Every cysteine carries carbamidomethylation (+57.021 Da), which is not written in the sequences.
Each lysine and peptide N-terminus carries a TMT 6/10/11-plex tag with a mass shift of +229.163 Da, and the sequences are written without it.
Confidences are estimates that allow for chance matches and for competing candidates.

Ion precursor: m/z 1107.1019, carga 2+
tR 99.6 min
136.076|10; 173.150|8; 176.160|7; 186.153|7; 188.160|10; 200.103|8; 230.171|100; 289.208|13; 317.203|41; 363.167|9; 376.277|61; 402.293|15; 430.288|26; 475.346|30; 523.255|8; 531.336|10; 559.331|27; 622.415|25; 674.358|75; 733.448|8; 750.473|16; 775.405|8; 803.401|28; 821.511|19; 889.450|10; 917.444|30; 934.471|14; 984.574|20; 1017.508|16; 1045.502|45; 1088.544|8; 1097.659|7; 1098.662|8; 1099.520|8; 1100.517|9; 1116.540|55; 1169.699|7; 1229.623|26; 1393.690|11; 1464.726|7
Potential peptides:
1. SLEDENQAIYAQFVK - 99%
Mods: only the fixed ones
Calculated mass: 2212.1781 Da
Taxon: Desulfitobacterium hafniense
Order taken from the database: none
Peaks accounted for:
136.08 immonium Y
200.10 internal QA
230.17 intact tag
289.21 a1
317.20 b1
363.17 internal YAQ
376.28 y1
402.29 a2
430.29 b2
475.35 y2
531.34 a3
559.33 b3
622.42 y3
674.36 b4
733.45 y4-NH3
750.47 y4
775.41 a5
803.40 b5
821.51 y5
889.45 a6
917.44 b6
984.57 y6
1017.51 a7
1045.50 b7
1088.54 a8
1097.66 y7
1098.66 y7 M+1
1099.52 b8-NH3
1100.52 b8-NH3 M+1
1116.54 b8
1229.62 b9

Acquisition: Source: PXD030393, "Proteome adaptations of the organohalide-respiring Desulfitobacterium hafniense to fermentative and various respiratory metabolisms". The sample is from Desulfitobacterium hafniense DCB-2. Recorded for this sample: strain: DCB-2; material: cells; extract: OFF-Gel peptide fraction; fraction: 01. Proteolytic enzyme: trypsin. Mass spectrometer Orbitrap Fusion Lumos, fragmentation HCD.